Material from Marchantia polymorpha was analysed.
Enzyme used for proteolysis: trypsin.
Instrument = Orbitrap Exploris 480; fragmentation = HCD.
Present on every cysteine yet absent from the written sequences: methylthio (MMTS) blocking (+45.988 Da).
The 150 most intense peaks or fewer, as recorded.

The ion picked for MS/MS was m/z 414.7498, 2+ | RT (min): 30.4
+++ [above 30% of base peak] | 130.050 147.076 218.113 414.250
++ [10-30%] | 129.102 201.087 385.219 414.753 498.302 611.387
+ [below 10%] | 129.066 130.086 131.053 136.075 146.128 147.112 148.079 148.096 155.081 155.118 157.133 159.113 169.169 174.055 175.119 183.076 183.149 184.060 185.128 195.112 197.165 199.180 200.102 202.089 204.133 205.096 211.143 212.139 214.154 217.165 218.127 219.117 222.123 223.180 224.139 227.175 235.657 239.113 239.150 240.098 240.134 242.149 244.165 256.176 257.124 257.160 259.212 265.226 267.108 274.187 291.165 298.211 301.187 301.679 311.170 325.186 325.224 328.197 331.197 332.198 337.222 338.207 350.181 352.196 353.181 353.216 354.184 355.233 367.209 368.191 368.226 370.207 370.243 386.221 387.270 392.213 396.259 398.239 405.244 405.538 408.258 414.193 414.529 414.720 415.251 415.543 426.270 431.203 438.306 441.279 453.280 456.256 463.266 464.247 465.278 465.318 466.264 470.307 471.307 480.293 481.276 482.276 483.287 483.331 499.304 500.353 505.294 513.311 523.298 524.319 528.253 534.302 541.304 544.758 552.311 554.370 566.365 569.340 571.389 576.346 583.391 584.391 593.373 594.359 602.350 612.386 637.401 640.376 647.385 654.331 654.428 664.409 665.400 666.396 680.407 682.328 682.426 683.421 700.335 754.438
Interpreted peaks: 147.08 y1 +Q; 218.11 y2 +A; 331.20 y3 +L; 257.16 b2 +KQ; 385.22 b3 +Q; 498.30 b4 +L; 611.39 b5 +L; 682.43 b6 +A; 129.07 y1-H2O; 130.05 y1-NH3; 200.10 y2-H2O; 201.09 y2-NH3; 426.27 y4-H2O; 239.15 b2-H2O; 240.13 b2-NH3; 367.21 b3-H2O; 368.19 b3-NH3; 480.29 b4-H2O; 481.28 b4-NH3; 593.37 b5-H2O; 594.36 b5-NH3; 664.41 b6-H2O; 665.40 b6-NH3; 470.31 a4; 583.39 a5; 654.43 a6; 414.75 precursor(2+); 157.13 internal LA-CO; 185.13 internal LA; 199.18 internal LL-CO; 214.15 internal QL-CO; 227.18 internal LL; 242.15 internal QL; 257.12 internal QQ; 298.21 internal LLA; 355.23 internal QLL; 370.21 internal QQL; 131.05 y1-NH3 13C; 148.08 y1 13C; 202.09 y2-NH3 13C; 219.12 y2 13C; 386.22 b3 13C; 415.25 precursor(2+) 13C; 471.31 a4 13C; 482.28 b4-NH3 13C; 499.30 b4 13C; 584.39 a5 13C; 612.39 b5 13C
First choice: KQQLLAQ (high)
Calculated monoisotopic mass: 827.4865 Da | Mass error: -1.8 ppm | Explained intensity: 62% | Bond coverage: 5 of 6 | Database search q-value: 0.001